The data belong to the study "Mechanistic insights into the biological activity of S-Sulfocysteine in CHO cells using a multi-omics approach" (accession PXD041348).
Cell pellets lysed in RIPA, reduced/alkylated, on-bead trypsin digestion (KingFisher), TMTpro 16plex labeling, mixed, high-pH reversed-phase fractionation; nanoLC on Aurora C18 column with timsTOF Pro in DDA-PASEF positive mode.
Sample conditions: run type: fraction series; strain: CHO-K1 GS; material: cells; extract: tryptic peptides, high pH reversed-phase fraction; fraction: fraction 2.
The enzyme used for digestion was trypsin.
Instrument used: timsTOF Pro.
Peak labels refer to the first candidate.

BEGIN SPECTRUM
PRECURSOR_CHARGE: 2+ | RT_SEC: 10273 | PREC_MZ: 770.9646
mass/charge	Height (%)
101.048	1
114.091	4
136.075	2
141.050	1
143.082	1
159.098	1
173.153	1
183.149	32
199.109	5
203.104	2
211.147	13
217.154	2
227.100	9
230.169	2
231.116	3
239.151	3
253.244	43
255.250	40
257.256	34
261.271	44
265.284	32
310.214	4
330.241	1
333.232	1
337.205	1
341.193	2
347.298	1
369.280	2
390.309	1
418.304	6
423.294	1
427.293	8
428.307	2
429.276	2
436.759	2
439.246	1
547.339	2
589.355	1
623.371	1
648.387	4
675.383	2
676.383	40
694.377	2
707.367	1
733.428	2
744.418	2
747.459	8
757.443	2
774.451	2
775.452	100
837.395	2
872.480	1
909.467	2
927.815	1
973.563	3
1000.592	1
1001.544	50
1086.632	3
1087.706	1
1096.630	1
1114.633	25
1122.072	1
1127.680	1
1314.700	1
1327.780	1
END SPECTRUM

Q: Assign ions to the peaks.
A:
217.154	y2
330.241	y3
427.293	y4
418.304	b1
547.339	b2
676.383	b3
775.452	b4
1001.544	b6
1114.633	b7
757.443	b4-H2O
1096.630	b7-H2O
390.309	a1
648.387	a3
747.459	a4
1086.632	a7
310.214	int. PLV
423.294	int. LPLV

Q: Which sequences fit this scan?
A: [TMTpro]-IEEVPELPLVV [0.99]